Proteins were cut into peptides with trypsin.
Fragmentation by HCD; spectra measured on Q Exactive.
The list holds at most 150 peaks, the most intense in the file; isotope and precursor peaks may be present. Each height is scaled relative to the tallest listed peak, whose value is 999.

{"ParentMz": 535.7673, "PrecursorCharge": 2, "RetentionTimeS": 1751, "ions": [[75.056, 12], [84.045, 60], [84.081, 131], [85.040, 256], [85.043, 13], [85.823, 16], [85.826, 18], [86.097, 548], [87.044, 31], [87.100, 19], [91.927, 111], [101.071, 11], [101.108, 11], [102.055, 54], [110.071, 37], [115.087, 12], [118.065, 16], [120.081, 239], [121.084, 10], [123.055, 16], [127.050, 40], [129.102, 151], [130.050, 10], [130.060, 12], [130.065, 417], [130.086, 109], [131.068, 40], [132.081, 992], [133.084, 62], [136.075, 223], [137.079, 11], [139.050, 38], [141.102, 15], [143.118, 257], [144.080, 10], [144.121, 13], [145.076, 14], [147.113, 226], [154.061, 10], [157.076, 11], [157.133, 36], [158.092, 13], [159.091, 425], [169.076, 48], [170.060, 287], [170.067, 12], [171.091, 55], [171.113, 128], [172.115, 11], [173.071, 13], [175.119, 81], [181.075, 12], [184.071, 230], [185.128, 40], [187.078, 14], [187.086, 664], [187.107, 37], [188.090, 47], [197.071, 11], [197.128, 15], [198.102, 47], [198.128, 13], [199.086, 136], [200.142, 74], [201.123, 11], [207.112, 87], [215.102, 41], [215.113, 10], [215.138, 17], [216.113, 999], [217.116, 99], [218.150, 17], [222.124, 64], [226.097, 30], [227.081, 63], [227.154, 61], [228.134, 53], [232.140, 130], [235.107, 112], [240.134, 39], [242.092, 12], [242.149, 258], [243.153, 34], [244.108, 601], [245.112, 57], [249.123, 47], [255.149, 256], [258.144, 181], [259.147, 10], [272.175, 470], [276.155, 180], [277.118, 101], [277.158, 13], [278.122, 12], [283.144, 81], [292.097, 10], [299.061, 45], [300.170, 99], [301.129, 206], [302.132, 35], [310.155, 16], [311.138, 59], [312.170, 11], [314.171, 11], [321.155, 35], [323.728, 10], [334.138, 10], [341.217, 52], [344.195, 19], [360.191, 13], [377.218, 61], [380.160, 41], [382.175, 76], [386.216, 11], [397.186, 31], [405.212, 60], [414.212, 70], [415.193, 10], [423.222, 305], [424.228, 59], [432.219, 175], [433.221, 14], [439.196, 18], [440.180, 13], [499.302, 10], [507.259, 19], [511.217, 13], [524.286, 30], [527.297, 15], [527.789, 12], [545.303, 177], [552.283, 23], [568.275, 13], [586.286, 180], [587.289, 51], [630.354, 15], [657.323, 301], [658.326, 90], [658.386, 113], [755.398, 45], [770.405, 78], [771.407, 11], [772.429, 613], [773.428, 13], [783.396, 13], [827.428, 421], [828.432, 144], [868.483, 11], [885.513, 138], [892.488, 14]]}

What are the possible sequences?
GWGIAYFEK, probability 0.99

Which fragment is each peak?
216.113: a2
244.108: b2
86.097: Imm-L/I
159.091: Imm-W
827.428: y7
423.222: y3
657.323: y5
242.149: int(GIA)
120.081: Imm-F
147.113: y1
136.075: Imm-Y
301.129: b3
258.144: y2-H2O
276.155: y2
586.286: y4
129.102: y1-H2O
828.432: y7 M+1
84.081: Imm-K-NH3
130.086: y1-NH3
217.116: a2 M+1
658.326: y5 M+1
770.405: y6
382.175: int(AYF)
414.212: b4
405.212: y3-H2O
84.045: Imm-E-H2O
424.228: y3 M+1
245.112: b2 M+1
102.055: Imm-E
587.289: y4 M+1
302.132: b3 M+1
243.153: int(GIA) M+1
226.097: b2-H2O
87.100: Imm-L/I M+1
507.259: y8 2+
277.158: y2 M+1
568.275: y4-H2O
511.217: int(AYFE)
440.180: int(YFE)
771.407: y6 M+1
101.108: Imm-K
386.216: a4
137.079: Imm-Y M+1
259.147: y2-H2O M+1
121.084: Imm-F M+1

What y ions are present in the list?
y1, y2, y3, y4, y5, y6, y7 and y8.

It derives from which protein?
Uroporphyrinogen decarboxylase (URO-D) domain-containing protein (TEPIRE1_0323, F4LTG1, Tepidanaerobacter acetatoxydans), residues 320 to 328.